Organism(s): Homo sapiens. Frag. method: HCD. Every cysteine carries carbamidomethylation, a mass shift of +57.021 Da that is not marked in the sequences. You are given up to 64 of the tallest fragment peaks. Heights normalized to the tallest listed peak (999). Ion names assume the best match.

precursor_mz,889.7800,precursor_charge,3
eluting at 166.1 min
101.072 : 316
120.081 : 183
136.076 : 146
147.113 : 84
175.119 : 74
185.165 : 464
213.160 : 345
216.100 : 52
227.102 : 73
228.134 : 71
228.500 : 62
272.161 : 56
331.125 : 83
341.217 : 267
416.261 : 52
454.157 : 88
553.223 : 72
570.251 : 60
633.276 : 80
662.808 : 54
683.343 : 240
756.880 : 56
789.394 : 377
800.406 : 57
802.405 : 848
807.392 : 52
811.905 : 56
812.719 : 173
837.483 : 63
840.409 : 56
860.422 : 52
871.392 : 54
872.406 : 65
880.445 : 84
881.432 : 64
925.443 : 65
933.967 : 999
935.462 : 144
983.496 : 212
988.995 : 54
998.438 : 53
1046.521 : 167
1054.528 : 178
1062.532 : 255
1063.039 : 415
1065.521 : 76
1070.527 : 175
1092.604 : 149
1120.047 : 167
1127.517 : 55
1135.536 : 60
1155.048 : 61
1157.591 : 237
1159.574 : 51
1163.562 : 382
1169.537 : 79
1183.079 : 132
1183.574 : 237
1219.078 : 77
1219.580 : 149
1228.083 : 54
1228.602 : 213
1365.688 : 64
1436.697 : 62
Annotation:
y1	175.119
y3	416.261
y7	802.405
y11	1157.591
y13	1365.688
y13++	683.343
y15++	811.905
y17++	933.967
y18++	983.496
y20++	1062.532
y21++	1120.047
y22++	1163.562
b2	213.160
b3	341.217
b8	800.406
y17-NH3++	925.443
y22-NH3++	1155.048
y23-NH3++	1219.078
b9-NH3	880.445
a2	185.165
internal-QS	216.100
internal-VQ	228.134
internal-QSD	331.125
immonium Q	101.072
immonium F	120.081
y20++ isotope	1063.039
y23-NH3++ isotope	1219.580
Putative peptide: LVQSDGTVPFWAHAGNAIPSSDQIR with an M+1 precursor
Est. probability: 0.80
Other possibilities: LVQ[+0.9840]SDGTVPFWAHAGNAIPSSDQIR (prob. 0.10)
Neutral mass: 2666.318 Da (M+1 peak)